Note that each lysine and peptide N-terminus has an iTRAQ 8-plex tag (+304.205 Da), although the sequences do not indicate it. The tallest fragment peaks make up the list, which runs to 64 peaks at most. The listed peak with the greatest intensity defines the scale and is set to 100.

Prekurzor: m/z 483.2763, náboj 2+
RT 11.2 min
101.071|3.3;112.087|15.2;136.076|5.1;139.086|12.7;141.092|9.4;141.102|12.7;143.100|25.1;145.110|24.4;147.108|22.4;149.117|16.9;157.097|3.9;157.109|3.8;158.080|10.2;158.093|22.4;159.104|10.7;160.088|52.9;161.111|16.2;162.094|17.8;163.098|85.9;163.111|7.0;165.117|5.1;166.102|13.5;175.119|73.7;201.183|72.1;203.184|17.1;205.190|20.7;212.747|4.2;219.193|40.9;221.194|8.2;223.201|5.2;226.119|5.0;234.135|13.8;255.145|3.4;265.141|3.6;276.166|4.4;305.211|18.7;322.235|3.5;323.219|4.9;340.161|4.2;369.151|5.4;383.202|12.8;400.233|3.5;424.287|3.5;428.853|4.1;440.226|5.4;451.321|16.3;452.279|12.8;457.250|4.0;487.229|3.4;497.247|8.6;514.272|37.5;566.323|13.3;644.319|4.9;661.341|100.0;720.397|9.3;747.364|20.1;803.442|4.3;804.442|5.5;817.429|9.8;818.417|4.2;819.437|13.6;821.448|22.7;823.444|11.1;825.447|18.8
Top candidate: FGGPGAR
Posterior probability: 0.99
Other contenders: none
Monoisotopic mass: 964.5397 Da
Bond coverage: 5 of 6
Neutral mass: 964.538 Da
Order not fixed by the main ion series: P4-G5
What each peak is:
175.119  y1
400.233  y4
457.250  y5
514.272  y6
452.279  b1
566.323  b3
720.397  b5
157.109  y1-H2O
158.093  y1-NH3
383.202  y4-NH3
440.226  y5-NH3
497.247  y6-NH3
424.287  a1
112.087  R-NH3 immonium
305.211  tag ion

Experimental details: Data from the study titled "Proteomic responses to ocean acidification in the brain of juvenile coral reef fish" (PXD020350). The sample was sourced from Acanthochromis polyacanthus. Experimental condition: material: whole brain; time: juvenile, 5 weeks old; extract: protein, tryptic peptides, SCX fractionated; mixed channels: control and elevated CO2 (short-term, long-term, inter-generational) for sensitive and tolerant parental phenotypes. Digested with trypsin. Acquired on Q Exactive HF.